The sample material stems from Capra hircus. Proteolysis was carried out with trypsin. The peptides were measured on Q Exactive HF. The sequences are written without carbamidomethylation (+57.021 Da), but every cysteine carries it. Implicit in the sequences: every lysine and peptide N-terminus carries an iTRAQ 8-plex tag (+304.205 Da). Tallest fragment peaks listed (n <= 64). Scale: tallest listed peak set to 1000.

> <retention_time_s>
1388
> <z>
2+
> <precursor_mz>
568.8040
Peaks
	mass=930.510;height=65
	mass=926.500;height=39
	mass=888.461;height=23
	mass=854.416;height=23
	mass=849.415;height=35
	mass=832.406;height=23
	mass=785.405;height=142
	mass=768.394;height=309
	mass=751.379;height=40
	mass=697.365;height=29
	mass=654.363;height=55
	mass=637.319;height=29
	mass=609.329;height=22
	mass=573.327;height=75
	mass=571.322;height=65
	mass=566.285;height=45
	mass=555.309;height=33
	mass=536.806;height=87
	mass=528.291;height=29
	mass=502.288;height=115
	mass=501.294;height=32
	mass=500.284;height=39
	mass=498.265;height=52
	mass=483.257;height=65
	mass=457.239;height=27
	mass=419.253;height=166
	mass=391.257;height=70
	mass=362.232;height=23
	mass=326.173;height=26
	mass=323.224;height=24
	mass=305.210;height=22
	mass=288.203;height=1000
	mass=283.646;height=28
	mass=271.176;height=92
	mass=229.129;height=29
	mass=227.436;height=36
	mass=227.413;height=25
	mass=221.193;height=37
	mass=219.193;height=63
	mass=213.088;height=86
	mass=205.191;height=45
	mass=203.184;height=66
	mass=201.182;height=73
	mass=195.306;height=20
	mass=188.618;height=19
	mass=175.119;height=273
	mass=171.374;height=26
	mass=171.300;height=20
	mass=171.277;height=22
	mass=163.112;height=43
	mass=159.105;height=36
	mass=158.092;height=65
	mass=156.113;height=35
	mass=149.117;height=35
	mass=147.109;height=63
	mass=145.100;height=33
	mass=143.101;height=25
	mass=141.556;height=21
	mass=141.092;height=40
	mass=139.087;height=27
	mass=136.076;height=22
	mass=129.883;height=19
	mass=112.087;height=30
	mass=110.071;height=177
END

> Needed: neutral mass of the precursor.
Result 1135.593 Da; calc: (m/z − 1.00728) × 2.

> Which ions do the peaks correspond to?
175.119  y1
288.203  y2
500.284  y4
571.322  y5
419.253  b1
566.285  b2
637.319  b3
849.415  b5
158.092  y1-NH3
271.176  y2-NH3
483.257  y4-NH3
573.327  b3-CH4SO
785.405  b5-CH4SO
391.257  a1
609.329  a3
536.806  precursor-CH4SO 2+
213.088  int. PD
326.173  int. PDL
112.087  Imm-R-NH3

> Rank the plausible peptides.
NM[Oxidation]APDLR
Chance of being right: 0.95

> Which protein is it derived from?
Alpha-adducin (ADD1, A0A452FUX8), residues 40 to 46.

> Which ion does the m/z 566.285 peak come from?
Peak m/z 566.285 -> b2: the first 2 residues (NM), charge 1+.

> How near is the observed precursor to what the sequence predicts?
The calculated value is m/z 568.8054, and the resulting error is -2.5 ppm.

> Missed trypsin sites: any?
None were missed.